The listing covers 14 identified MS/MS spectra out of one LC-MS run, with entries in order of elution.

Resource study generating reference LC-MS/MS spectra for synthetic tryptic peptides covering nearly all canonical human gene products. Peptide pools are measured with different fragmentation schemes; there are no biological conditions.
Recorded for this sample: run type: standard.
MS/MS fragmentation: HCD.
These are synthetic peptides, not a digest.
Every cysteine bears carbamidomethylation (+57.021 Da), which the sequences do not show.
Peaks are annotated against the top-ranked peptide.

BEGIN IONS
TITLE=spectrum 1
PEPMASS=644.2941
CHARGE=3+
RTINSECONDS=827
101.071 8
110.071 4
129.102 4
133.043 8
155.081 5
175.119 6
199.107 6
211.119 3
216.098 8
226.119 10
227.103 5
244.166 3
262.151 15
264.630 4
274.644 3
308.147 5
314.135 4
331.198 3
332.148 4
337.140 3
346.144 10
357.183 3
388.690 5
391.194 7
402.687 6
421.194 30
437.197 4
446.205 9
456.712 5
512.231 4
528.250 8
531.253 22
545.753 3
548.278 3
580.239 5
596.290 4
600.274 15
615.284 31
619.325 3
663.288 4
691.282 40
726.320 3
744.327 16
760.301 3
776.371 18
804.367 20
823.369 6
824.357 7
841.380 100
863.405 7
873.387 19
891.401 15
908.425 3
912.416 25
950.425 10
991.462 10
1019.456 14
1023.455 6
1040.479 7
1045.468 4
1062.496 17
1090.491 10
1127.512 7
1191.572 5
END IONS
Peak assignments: 175.119 (y1), 262.151 (y2), 391.194 (y3), 528.250 (y4), 264.630 (y4^2), 615.284 (y5), 308.147 (y5^2), 744.327 (y6), 841.380 (y7), 421.194 (y7^2), 912.416 (y8), 456.712 (y8^2), 1040.479 (y9), 1127.512 (y10), 531.253 (b5), 691.282 (b6), 346.144 (b6^2), 804.367 (b7), 402.687 (b7^2), 891.401 (b8), 446.205 (b8^2), 1019.456 (b9), 1090.491 (b10), 545.753 (b10^2), 726.320 (y6-H2O), 823.369 (y7-H2O), 824.357 (y7-NH3), 1023.455 (y9-NH3), 512.231 (y9-NH3^2), 211.119 (b2-NH3), 337.140 (b6-H2O^2), 873.387 (b8-H2O), 437.197 (b8-H2O^2), 663.288 (a6), 776.371 (a7), 863.405 (a8), 991.462 (a9), 1062.496 (a10), 199.107 (int PE-CO), 216.098 (int SQ), 227.103 (int PE), 314.135 (int PES), 580.239 (int PESHE), 101.071 (imm Q), 110.071 (imm H), 133.043 (imm C(cam))
Matches: {"ARSSECLSQAPESHESR": "99%"}
Share of listed intensity explained: 87%

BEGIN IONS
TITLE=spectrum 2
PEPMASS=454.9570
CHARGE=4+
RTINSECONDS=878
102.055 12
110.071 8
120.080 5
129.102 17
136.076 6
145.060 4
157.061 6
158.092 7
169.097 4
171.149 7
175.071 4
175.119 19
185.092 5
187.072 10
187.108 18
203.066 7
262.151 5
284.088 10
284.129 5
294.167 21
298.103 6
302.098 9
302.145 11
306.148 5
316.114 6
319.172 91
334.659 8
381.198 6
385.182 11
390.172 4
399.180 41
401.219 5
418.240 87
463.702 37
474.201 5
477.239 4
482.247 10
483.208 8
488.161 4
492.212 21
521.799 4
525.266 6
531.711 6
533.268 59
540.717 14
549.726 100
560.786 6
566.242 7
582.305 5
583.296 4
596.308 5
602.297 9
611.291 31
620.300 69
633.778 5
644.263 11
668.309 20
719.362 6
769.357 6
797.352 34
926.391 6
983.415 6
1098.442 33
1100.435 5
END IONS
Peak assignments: 175.119 (y1), 262.151 (y2), 319.172 (y3), 418.240 (y4), 533.268 (y5), 620.300 (y6), 719.362 (y7), 294.167 (b2), 381.198 (b3), 482.247 (b4), 611.291 (b5), 306.148 (b5^2), 668.309 (b6), 334.659 (b6^2), 797.352 (b7), 399.180 (b7^2), 926.391 (b8), 463.702 (b8^2), 983.415 (b9), 492.212 (b9^2), 1098.442 (b10), 549.726 (b10^2), 158.092 (y1-NH3), 302.145 (y3-NH3), 390.172 (b7-H2O^2), 483.208 (b9-H2O^2), 540.717 (b10-H2O^2), 583.296 (a5), 769.357 (a7), 145.060 (int GS), 169.097 (int VS-H2O), 175.071 (int SD-CO), 187.072 (int EG), 187.108 (int VS), 203.066 (int SD), 284.088 (int EGD-H2O), 298.103 (int EGE-H2O), 302.098 (int EGD), 316.114 (int EGE), 102.055 (imm E), 110.071 (imm H)
Matches: {"RHSTEGEEGDVSDVGSR": "99%"}
Share of listed intensity explained: 85%

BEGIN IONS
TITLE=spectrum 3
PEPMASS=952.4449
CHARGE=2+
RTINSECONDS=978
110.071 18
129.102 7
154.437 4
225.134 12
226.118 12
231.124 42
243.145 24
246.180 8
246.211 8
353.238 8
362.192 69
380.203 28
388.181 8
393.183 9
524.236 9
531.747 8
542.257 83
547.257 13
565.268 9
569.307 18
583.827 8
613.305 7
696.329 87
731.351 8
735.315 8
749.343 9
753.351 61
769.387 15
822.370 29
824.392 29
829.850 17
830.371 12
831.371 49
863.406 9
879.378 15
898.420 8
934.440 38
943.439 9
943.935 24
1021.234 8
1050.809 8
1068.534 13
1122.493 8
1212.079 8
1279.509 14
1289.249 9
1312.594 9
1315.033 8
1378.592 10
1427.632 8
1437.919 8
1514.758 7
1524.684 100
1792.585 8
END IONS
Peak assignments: 246.180 (y2), 569.307 (y5), 769.387 (y7), 898.420 (y8), 1068.534 (y10), 1312.594 (y12), 1427.632 (y13), 1524.684 (y14), 831.371 (y15^2), 243.145 (b2), 380.203 (b3), 829.850 (b15^2), 879.378 (b16^2), 129.102 (y1-H2O), 822.370 (y15-H2O^2), 225.134 (b2-H2O), 226.118 (b2-NH3), 362.192 (b3-H2O), 943.439 (precursor-H2O^2), 943.935 (precursor-NH3^2), 110.071 (imm H)
Matches: {"NKHPDEDAVEAEGHEVK": "99%"}
Share of listed intensity explained: 46%

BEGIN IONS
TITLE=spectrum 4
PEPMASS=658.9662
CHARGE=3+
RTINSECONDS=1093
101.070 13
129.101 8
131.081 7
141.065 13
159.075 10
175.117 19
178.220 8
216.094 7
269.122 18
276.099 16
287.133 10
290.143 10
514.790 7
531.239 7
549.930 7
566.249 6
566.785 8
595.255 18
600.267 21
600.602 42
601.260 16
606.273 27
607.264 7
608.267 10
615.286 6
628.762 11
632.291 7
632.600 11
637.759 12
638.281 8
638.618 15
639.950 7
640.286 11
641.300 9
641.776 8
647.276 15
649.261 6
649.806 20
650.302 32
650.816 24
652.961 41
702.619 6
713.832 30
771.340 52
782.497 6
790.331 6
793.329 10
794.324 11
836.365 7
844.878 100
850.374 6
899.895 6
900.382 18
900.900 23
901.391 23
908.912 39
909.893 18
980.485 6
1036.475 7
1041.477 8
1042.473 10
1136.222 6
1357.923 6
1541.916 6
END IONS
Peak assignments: 175.117 (y1), 290.143 (y2), 607.264 (y5), 793.329 (y7), 632.291 (y11^2), 713.832 (y12^2), 771.340 (y13^2), 844.878 (y14^2), 908.912 (y15^2), 606.273 (y15^3), 639.950 (y16^3), 159.075 (b2), 287.133 (b3), 836.365 (y14-NH3^2), 899.895 (y15-H2O^2), 900.382 (y15-NH3^2), 141.065 (b2-H2O), 269.122 (b3-H2O), 131.081 (a2), 652.961 (precursor-H2O^3), 101.070 (imm Q), 640.286 (y16^3 iso1)
Matches: {"GTQFDYERGKGESTEDR": "99%"}
Share of listed intensity explained: 48%

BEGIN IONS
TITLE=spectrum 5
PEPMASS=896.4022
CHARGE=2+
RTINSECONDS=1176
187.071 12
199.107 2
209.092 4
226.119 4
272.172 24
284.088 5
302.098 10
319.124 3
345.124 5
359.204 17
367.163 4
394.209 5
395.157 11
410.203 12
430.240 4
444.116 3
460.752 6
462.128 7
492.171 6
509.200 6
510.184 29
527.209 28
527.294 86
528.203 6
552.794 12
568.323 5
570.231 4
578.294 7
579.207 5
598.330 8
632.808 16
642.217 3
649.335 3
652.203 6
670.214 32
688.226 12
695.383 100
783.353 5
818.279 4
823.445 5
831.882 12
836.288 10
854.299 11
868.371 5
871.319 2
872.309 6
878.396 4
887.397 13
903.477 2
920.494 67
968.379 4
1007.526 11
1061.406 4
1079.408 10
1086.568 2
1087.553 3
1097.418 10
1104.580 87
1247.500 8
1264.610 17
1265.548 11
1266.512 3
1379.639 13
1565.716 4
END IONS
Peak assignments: 272.172 (y2), 359.204 (y3), 430.240 (y4), 527.294 (y5), 598.330 (y6), 695.383 (y7), 823.445 (y8), 920.494 (y9), 460.752 (y9^2), 1007.526 (y10), 1104.580 (y11), 552.794 (y11^2), 1264.610 (y12), 632.808 (y12^2), 1379.639 (y13), 783.353 (y15^2), 831.882 (y16^2), 688.226 (b6), 872.309 (b8), 1097.418 (b10), 903.477 (y9-NH3), 1086.568 (y11-H2O), 1087.553 (y11-NH3), 209.092 (b2-H2O), 395.157 (b4-H2O), 510.184 (b5-H2O), 670.214 (b6-H2O), 854.299 (b8-H2O), 1079.408 (b10-H2O), 1247.500 (b12-H2O), 199.107 (a2), 887.397 (precursor-H2O^2), 187.071 (int GE), 226.119 (int PQ), 284.088 (int GED-H2O), 302.098 (int GED), 345.124 (int CPS), 394.209 (int PQPA), 410.203 (int PSPQ), 462.128 (int GEDC), 578.294 (int PSPQPA)
Matches: {"EPGEDCPSPQPAPASPR": "99%"}
Share of listed intensity explained: 85%

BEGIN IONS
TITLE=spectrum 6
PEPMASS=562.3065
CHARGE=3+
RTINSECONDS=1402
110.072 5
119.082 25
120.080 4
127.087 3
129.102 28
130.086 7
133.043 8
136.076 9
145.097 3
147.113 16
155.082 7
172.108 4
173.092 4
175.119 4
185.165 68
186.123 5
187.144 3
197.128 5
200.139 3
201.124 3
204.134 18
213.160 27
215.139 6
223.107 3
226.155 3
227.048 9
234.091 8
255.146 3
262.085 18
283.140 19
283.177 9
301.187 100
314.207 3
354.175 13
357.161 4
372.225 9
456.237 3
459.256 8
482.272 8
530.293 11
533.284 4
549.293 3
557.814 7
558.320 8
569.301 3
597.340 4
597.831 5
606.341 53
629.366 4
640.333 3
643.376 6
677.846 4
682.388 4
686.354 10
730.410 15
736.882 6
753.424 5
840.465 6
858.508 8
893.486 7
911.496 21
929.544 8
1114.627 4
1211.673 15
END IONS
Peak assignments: 147.113 (y1), 204.134 (y2), 301.187 (y3), 372.225 (y4), 459.256 (y5), 530.293 (y6), 643.376 (y7), 730.410 (y8), 858.508 (y9), 929.544 (y10), 1114.627 (y12), 557.814 (y12^2), 1211.673 (y13), 606.341 (y13^2), 686.354 (y14^2), 736.882 (y15^2), 213.160 (b2), 314.207 (b3), 129.102 (y1-H2O), 130.086 (y1-NH3), 186.123 (y2-H2O), 283.177 (y3-H2O), 597.340 (y13-H2O^2), 597.831 (y13-NH3^2), 677.846 (y14-NH3^2), 185.165 (a2), 127.087 (int PG-CO), 155.082 (int PG), 187.144 (int LT-CO), 197.128 (int LT-H2O), 200.139 (int AK), 201.124 (int SI), 215.139 (int LT), 234.091 (int TC-CO), 262.085 (int TC), 283.140 (int PGQ), 354.175 (int PGQA), 482.272 (int PGQAK), 569.301 (int PGQAKS), 133.043 (imm C(cam)), 558.320 (y12^2 iso1)
Matches: {"VLTCPGQAKSIASAPGK": "99%"}
Share of listed intensity explained: 80%

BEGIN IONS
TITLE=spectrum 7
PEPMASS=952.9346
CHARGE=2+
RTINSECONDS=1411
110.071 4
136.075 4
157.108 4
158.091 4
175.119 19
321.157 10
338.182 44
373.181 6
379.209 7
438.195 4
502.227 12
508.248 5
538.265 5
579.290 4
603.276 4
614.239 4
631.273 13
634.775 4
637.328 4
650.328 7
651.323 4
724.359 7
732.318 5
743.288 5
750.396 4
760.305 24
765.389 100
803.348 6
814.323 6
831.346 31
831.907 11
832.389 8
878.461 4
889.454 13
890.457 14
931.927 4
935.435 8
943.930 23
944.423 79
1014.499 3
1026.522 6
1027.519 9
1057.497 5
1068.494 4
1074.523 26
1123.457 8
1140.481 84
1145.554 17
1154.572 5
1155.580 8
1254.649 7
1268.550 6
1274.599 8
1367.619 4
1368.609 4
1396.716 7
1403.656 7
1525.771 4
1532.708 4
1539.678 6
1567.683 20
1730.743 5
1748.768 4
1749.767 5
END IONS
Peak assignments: 175.119 (y1), 338.182 (y2), 538.265 (y4), 637.328 (y5), 765.389 (y7), 1074.523 (y10), 1145.554 (y11), 1274.599 (y12), 1403.656 (y13), 1532.708 (y14), 1748.768 (y16), 373.181 (b3), 502.227 (b4), 631.273 (b5), 760.305 (b6), 831.346 (b7), 1140.481 (b10), 1268.550 (b12), 634.775 (b12^2), 1367.619 (b13), 1567.683 (b15), 1730.743 (b16), 157.108 (y1-H2O), 158.091 (y1-NH3), 321.157 (y2-NH3), 1057.497 (y10-NH3), 614.239 (b5-NH3), 743.288 (b6-NH3), 814.323 (b7-NH3), 1123.457 (b10-NH3), 603.276 (a5), 732.318 (a6), 803.348 (a7), 943.930 (precursor-H2O^2), 944.423 (precursor-NH3^2), 136.075 (imm Y), 1749.767 (y16 iso1)
Matches: {"RSEEEEAPPDGAVAEYR": "99%"}
Share of listed intensity explained: 78%

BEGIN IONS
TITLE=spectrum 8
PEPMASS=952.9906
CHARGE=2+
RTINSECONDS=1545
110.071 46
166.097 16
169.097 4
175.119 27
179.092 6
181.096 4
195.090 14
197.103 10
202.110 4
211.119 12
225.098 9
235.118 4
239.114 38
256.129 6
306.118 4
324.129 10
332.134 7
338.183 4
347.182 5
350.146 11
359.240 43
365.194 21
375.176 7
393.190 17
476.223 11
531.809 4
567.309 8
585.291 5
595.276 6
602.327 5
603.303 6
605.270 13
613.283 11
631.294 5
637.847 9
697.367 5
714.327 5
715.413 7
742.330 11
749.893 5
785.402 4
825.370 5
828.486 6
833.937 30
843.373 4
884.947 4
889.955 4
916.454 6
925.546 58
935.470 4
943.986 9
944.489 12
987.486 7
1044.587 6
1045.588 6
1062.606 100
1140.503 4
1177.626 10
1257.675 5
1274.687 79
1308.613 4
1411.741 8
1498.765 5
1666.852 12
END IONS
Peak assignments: 175.119 (y1), 359.240 (y3), 602.327 (y5), 715.413 (y6), 828.486 (y7), 925.546 (y8), 1062.606 (y9), 531.809 (y9^2), 1177.626 (y10), 1274.687 (y11), 637.847 (y11^2), 1411.741 (y12), 1498.765 (y13), 749.893 (y13^2), 785.402 (y14^2), 1666.852 (y15), 833.937 (y15^2), 239.114 (b2), 631.294 (b6), 843.373 (b8), 585.291 (y5-NH3), 1044.587 (y9-H2O), 1045.588 (y9-NH3), 697.367 (y12-H2O^2), 476.223 (b5-H2O), 613.283 (b6-H2O), 825.370 (b8-H2O), 211.119 (a2), 603.303 (a6), 943.986 (precursor-H2O^2), 169.097 (int PA), 197.103 (int SH-CO), 225.098 (int SH), 235.118 (int HP), 256.129 (int PAS), 350.146 (int HPD), 393.190 (int PASH), 567.309 (int PLLQD), 605.270 (int PASHPD), 110.071 (imm H), 944.489 (precursor-H2O^2 iso1)
Matches: {"HTPASHPDHPLLQDALR": "99%"}
Share of listed intensity explained: 81%

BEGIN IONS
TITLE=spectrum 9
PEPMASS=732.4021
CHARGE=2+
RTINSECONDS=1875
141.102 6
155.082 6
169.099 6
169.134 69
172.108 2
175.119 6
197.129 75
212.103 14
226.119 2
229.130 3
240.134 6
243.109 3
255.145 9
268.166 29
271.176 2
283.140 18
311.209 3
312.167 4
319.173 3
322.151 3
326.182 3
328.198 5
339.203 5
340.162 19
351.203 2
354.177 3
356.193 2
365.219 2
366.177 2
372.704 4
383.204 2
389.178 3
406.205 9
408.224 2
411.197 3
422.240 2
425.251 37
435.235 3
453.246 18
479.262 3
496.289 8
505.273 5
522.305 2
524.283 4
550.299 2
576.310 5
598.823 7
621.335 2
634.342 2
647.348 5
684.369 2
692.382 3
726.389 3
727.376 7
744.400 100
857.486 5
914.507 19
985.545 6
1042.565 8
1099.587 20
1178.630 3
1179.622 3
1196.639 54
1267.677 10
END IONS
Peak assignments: 175.119 (y1), 319.173 (y3), 406.205 (y4), 505.273 (y5), 576.310 (y6), 647.348 (y7), 744.400 (y8), 372.704 (y8^2), 857.486 (y9), 914.507 (y10), 985.545 (y11), 1042.565 (y12), 1099.587 (y13), 1196.639 (y14), 598.823 (y14^2), 1267.677 (y15), 634.342 (y15^2), 197.129 (b2), 268.166 (b3), 365.219 (b4), 422.240 (b5), 479.262 (b6), 550.299 (b7), 389.178 (y4-NH3), 726.389 (y8-H2O), 727.376 (y8-NH3), 1178.630 (y14-H2O), 1179.622 (y14-NH3), 169.134 (a2), 522.305 (a7), 141.102 (int AP-CO), 155.082 (int PG), 169.099 (int AP), 212.103 (int PGG), 226.119 (int APG), 240.134 (int PAA), 243.109 (int GGAG), 283.140 (int APGG), 339.203 (int AGLP), 340.162 (int PGGAG), 453.246 (int PGGAGL)
Matches: {"PVAPGGAGLPAAVSGSR": "99%"}
Share of listed intensity explained: 84%

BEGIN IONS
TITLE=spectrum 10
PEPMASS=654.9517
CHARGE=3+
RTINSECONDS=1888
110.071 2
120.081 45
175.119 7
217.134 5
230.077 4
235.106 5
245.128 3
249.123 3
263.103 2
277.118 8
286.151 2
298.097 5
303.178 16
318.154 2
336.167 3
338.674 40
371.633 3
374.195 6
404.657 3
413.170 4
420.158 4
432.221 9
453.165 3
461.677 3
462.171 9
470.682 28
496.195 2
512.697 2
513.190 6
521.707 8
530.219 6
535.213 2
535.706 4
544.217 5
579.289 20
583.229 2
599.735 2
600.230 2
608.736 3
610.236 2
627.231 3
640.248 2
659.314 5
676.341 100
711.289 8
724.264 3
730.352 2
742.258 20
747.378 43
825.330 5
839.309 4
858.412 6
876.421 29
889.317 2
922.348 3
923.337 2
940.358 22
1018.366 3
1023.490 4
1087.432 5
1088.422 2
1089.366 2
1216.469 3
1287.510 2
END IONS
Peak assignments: 175.119 (y1), 303.178 (y2), 432.221 (y3), 579.289 (y4), 676.341 (y5), 338.674 (y5^2), 747.378 (y6), 374.195 (y6^2), 876.421 (y7), 1023.490 (y8), 336.167 (b3), 496.195 (b4), 583.229 (b5), 640.248 (b6), 711.289 (b7), 825.330 (b8), 413.170 (b8^2), 940.358 (b9), 470.682 (b9^2), 1087.432 (b10), 544.217 (b10^2), 1216.469 (b11), 608.736 (b11^2), 1287.510 (b12), 286.151 (y2-NH3), 659.314 (y5-NH3), 730.352 (y6-NH3), 858.412 (y7-H2O), 318.154 (b3-H2O), 404.657 (b8-NH3^2), 922.348 (b9-H2O), 923.337 (b9-NH3), 461.677 (b9-H2O^2), 462.171 (b9-NH3^2), 535.213 (b10-H2O^2), 535.706 (b10-NH3^2), 599.735 (b11-H2O^2), 600.230 (b11-NH3^2), 217.134 (int PF-CO), 230.077 (int ND), 235.106 (int DF-CO), 245.128 (int PF), 249.123 (int FE-CO), 263.103 (int DF), 277.118 (int FE), 298.097 (int HC), 610.236 (int PHCSGA), 110.071 (imm H), 120.081 (imm F)
Matches: {"TPHCSGANDFEAPFEQR": "99%"}
Share of listed intensity explained: 88%

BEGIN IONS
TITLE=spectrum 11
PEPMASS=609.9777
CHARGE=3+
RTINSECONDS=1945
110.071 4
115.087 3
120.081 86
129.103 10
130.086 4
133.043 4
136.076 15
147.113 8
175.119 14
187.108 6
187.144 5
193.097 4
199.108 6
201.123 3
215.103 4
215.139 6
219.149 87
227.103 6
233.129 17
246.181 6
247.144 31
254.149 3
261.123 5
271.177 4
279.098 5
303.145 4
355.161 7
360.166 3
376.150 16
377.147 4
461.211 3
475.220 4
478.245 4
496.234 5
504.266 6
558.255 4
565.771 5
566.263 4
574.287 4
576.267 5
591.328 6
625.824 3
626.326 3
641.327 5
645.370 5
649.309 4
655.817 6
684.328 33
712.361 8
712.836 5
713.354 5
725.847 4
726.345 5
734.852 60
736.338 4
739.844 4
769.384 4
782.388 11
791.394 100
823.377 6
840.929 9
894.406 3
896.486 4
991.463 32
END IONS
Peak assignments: 175.119 (y1), 649.309 (y6), 736.338 (y7), 823.377 (y8), 894.406 (y9), 991.463 (y10), 496.234 (y10^2), 574.287 (y11^2), 655.817 (y12^2), 684.328 (y13^2), 734.852 (y14^2), 791.394 (y15^2), 840.929 (y16^2), 247.144 (b2), 271.177 (y2-NH3), 565.771 (y11-NH3^2), 725.847 (y14-H2O^2), 726.345 (y14-NH3^2), 782.388 (y15-H2O^2), 219.149 (a2), 187.144 (int LT-CO), 215.139 (int LT), 120.081 (imm F), 133.043 (imm C(cam)), 136.076 (imm Y)
Matches: {"FVLTGYRPASSGSGCLR": "99%"}
Share of listed intensity explained: 72%

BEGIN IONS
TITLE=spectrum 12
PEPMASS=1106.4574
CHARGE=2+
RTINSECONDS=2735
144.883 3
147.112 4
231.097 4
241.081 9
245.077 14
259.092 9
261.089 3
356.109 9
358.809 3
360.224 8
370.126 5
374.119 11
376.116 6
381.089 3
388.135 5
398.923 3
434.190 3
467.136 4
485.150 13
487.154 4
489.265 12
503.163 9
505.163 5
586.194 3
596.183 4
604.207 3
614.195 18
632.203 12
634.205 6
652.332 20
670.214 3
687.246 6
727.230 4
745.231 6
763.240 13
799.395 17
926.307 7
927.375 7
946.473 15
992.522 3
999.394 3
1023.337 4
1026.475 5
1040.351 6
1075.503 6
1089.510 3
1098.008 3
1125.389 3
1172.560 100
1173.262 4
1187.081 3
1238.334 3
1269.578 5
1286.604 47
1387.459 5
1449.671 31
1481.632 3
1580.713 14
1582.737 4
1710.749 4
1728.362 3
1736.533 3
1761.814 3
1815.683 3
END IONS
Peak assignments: 147.112 (y1), 360.224 (y3), 489.265 (y4), 652.332 (y5), 799.395 (y6), 946.473 (y7), 1075.503 (y8), 1172.560 (y9), 1286.604 (y10), 1449.671 (y11), 1580.713 (y12), 259.092 (b2), 388.135 (b3), 503.163 (b4), 632.203 (b5), 763.240 (b6), 926.307 (b7), 1040.351 (b8), 1269.578 (y10-NH3), 241.081 (b2-H2O), 370.126 (b3-H2O), 485.150 (b4-H2O), 614.195 (b5-H2O), 745.231 (b6-H2O), 1023.337 (b8-NH3), 231.097 (a2), 604.207 (a5), 245.077 (int ED), 261.089 (int EM), 356.109 (int EED-H2O), 374.119 (int EED), 376.116 (int DEM), 505.163 (int EDEM)
Matches: {"EEEDEMYNPEFFYENVK": "99%"}
Share of listed intensity explained: 79%

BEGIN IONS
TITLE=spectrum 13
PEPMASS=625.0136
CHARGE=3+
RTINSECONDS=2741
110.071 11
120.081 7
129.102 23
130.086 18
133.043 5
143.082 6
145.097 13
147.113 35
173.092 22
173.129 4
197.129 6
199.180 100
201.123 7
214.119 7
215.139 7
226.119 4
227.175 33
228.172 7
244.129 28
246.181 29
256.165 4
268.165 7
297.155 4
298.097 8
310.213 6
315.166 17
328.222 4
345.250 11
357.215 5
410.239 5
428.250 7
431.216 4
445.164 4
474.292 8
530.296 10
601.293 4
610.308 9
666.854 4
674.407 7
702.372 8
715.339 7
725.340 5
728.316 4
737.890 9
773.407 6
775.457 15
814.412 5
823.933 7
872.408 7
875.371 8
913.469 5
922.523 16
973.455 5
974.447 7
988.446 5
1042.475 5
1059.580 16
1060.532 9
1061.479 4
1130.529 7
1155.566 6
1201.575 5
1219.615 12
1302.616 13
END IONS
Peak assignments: 147.113 (y1), 246.181 (y2), 345.250 (y3), 173.129 (y3^2), 474.292 (y4), 674.407 (y6), 775.457 (y7), 922.523 (y8), 1059.580 (y9), 530.296 (y9^2), 1219.615 (y10), 610.308 (y10^2), 666.854 (y11^2), 702.372 (y12^2), 737.890 (y13^2), 773.407 (y14^2), 823.933 (y15^2), 227.175 (b2), 328.222 (b3), 129.102 (y1-H2O), 130.086 (y1-NH3), 228.172 (y2-H2O), 310.213 (b3-H2O), 199.180 (a2), 143.082 (int AA), 145.097 (int TA-CO), 173.092 (int TA), 197.129 (int LT-H2O), 201.123 (int SI), 214.119 (int AAA), 215.139 (int LT), 226.119 (int TAA-H2O), 244.129 (int TAA), 256.165 (int AAL), 298.097 (int CH), 315.166 (int TAAA), 357.215 (int LTAA), 431.216 (int TSIE), 445.164 (int CHF), 110.071 (imm H), 120.081 (imm F), 133.043 (imm C(cam))
Matches: {"ILTAAALCHFTSIEVVK": "99%"}
Share of listed intensity explained: 81%

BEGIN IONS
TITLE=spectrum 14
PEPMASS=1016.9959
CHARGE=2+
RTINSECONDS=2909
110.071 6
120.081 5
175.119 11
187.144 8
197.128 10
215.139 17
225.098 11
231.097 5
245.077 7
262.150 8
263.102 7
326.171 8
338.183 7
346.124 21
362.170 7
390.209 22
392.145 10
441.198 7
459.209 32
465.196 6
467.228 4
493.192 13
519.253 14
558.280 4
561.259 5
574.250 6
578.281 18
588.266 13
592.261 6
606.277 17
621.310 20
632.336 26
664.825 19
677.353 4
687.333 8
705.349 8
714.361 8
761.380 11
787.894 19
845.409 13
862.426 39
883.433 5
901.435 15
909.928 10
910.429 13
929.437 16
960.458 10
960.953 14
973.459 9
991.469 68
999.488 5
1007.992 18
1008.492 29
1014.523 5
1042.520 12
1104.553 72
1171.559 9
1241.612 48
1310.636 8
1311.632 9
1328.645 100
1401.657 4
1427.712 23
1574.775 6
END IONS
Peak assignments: 175.119 (y1), 262.150 (y2), 390.209 (y3), 519.253 (y4), 632.336 (y5), 761.380 (y6), 862.426 (y7), 991.469 (y8), 1104.553 (y9), 1241.612 (y10), 621.310 (y10^2), 1328.645 (y11), 664.825 (y11^2), 1427.712 (y12), 714.361 (y12^2), 1574.775 (y13), 787.894 (y13^2), 845.409 (y14^2), 909.928 (y15^2), 960.458 (y16^2), 215.139 (b2), 459.209 (b4), 606.277 (b5), 705.349 (b6), 929.437 (b8), 1042.520 (b9), 1171.559 (b10), 1401.657 (b12), 973.459 (y8-H2O), 1310.636 (y11-H2O), 197.128 (b2-H2O), 326.171 (b3-H2O), 441.198 (b4-H2O), 588.266 (b5-H2O), 687.333 (b6-H2O), 187.144 (a2), 578.281 (a5), 677.353 (a6), 901.435 (a8), 1014.523 (a9), 1007.992 (precursor-H2O^2), 225.098 (int SH), 231.097 (int TE), 245.077 (int ED), 263.102 (int DF), 338.183 (int SHL), 346.124 (int TED), 362.170 (int DFV), 392.145 (int EDF), 467.228 (int SHLE), 493.192 (int TEDF), 110.071 (imm H), 120.081 (imm F), 910.429 (y15^2 iso1), 960.953 (y16^2 iso1), 1008.492 (precursor-H2O^2 iso1), 1311.632 (y11-H2O iso1)
Matches: {"LTEDFVSHLETELEQSR": "99%"}
Share of listed intensity explained: 96%